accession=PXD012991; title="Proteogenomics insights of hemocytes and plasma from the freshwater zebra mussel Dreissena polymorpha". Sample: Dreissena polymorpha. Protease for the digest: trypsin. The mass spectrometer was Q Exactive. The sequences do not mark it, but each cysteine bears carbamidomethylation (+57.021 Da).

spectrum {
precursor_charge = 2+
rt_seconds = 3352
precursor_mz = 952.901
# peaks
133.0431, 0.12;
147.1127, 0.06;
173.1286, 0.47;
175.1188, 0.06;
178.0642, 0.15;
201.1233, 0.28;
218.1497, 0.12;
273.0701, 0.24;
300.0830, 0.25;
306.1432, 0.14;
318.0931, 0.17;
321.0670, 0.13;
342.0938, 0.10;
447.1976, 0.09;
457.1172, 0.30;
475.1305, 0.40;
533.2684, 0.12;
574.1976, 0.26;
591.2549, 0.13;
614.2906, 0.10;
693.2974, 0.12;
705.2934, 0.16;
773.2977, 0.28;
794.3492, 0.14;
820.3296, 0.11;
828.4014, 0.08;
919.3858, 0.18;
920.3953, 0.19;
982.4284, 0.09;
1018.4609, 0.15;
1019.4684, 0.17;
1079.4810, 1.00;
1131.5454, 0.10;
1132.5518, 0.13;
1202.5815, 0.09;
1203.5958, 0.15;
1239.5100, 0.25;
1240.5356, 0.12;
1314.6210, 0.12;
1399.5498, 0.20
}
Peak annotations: 147.1127 [y1 +K], 218.1497 [y2 +A], 533.2684 [y4 +WE], 693.2974 [y5 +C], 794.3492 [y6 +T], 982.4284 [y8 +ST], 1079.4810 [y9 +P], 1239.5100 [y10 +C], 1399.5498 [y11 +C], 201.1233 [b2 +TV], 173.1286 [a2], 306.1432 [TGF internal], 133.0431 [imm. C(cam)]
Best candidate: TVTGFCCPSTTCWEAK (confident)
Chemical formula: C80H121N21O27S3 | Monoisotopic mass: 1903.7903 Da | Matched intensity: 42% | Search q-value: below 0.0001 | Protein: Uncharacterized protein (DPMN_193794, A0A9D3Y691)